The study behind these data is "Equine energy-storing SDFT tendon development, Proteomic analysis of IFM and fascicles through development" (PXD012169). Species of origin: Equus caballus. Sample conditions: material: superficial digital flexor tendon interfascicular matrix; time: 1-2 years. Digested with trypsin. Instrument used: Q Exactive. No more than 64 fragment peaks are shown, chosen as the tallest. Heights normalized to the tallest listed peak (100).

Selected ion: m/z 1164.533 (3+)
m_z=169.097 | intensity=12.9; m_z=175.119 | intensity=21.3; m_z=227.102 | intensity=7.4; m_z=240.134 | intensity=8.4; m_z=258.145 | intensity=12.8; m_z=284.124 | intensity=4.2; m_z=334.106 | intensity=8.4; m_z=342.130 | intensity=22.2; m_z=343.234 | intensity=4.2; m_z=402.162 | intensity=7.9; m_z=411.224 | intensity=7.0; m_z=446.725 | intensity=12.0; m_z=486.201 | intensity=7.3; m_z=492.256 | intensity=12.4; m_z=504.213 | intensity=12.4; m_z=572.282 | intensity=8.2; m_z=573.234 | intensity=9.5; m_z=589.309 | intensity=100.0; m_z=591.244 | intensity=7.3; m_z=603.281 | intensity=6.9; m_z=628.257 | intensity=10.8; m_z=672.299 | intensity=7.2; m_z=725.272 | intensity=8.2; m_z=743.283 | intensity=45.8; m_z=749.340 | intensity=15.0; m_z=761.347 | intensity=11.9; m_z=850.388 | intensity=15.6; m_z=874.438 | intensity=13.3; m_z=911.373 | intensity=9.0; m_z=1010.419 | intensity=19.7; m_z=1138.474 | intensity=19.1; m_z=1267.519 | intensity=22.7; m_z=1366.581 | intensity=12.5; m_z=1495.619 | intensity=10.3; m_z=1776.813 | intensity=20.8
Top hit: ISGISMDVAVPEDTGQDPALEVEQC[Carbamidomethyl]TC[Carbamidomethyl]PPGYR
Probability: 90%
PTMs: carbamidomethylation on C25 and carbamidomethylation on C27 | Elemental formula: C146H231N39O54S3 | Explained intensity: 55% | Bond coverage: 12 of 31 | Organism: Equus caballus | Residues the ladder does not order: I1-G3, I4-A9, V10-D17, P18-L20, C27-P28, P29-Y31
What each peak is: y1 175.119, y4 492.256, y6 749.340, y7 850.388, y8 1010.419, y9 1138.474, y10 1267.519, y11 1366.581, y12 1495.619, y15 1776.813, b3 258.145, b9 874.438, y5-NH3 572.282, b3-H2O 240.134, internal PA 169.097, internal PE 227.102, internal DPA 284.124, internal SMD 334.106, internal PED 342.130, internal DTGQ 402.162, internal PALE 411.224, internal PEDTGQ 628.257